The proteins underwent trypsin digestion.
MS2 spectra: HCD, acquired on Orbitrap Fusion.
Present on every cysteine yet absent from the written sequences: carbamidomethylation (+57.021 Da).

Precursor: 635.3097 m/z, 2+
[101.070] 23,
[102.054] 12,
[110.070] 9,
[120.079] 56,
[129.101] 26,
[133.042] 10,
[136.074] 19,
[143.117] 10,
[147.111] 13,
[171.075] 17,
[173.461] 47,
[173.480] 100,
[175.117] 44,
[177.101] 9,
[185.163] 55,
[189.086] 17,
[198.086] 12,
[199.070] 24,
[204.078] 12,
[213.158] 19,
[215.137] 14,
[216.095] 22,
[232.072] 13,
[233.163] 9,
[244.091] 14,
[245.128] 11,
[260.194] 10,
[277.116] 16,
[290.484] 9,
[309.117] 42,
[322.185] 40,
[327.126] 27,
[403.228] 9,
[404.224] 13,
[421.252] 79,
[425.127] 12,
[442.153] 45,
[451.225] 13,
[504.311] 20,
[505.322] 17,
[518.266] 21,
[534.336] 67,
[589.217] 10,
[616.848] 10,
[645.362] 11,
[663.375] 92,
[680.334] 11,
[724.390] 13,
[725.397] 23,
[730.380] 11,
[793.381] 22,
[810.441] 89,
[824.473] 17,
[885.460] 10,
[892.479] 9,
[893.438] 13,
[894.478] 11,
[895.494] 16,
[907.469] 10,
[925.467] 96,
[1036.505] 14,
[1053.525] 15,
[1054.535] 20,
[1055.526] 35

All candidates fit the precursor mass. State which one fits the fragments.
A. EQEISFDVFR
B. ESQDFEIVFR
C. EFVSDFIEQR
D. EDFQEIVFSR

Choose B, ESQDFEIVFR.

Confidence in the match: 99%
Fragment annotation: 101.070: immonium Q, 102.054: a(1), 120.079: immonium F, 175.117: y(1), 185.163: internal-IV-CO, 189.086: a(2), 198.086: internal-SQ-H2O, 199.070: b(2)-H2O, 213.158: internal-IV, 216.095: internal-SQ, 244.091: internal-QD, 277.116: internal-FE, 322.185: y(2), 327.126: b(3)-H2O, 404.224: y(3)-NH3, 421.252: y(3), 442.153: b(4)-H2O, 518.266: y(8)-H2O++, 534.336: y(4), 589.217: b(5)-H2O, 645.362: y(5)-H2O, 663.375: y(5), 810.441: y(6), 925.467: y(7), 1036.505: y(8)-NH3, 1053.525: y(8), 1054.535: y(8) iso1